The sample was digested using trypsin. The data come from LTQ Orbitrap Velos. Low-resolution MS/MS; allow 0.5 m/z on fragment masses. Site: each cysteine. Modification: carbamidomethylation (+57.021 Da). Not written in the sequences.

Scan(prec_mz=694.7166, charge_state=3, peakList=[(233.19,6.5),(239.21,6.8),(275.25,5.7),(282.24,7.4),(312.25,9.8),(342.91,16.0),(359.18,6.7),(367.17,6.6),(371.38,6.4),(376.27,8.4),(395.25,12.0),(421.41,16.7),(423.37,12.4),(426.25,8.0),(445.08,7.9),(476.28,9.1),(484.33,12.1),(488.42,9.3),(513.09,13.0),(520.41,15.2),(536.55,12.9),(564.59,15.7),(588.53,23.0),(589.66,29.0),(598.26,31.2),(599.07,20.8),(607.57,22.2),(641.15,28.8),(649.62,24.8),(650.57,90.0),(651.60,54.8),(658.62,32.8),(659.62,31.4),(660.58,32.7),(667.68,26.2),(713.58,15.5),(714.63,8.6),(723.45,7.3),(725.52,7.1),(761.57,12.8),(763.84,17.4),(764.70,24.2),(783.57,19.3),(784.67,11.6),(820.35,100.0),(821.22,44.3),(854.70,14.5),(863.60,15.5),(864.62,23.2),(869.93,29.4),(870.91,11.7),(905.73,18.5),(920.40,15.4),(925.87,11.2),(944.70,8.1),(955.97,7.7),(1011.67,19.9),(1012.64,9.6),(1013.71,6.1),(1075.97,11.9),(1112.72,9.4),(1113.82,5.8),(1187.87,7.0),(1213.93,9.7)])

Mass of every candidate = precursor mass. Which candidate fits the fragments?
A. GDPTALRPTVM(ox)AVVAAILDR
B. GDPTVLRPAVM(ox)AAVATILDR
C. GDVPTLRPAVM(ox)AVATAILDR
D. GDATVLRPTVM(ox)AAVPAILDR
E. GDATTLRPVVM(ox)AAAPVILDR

The answer is D. Count of matched b and y ions: 7 for A, 5 for B, 5 for C, 13 for D and 9 for E.

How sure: confident, 99%
Matched peaks: y6²⁺ (342.91); y7 (783.57); y8 (854.70); y14²⁺ (763.84); y15²⁺ (820.35); y16²⁺ (869.93); y17²⁺ (920.40); y18²⁺ (955.97); b7 (713.58); b13²⁺ (650.57); b5-H2O (426.25); b7 iso1 (714.63); y7 iso1 (784.67)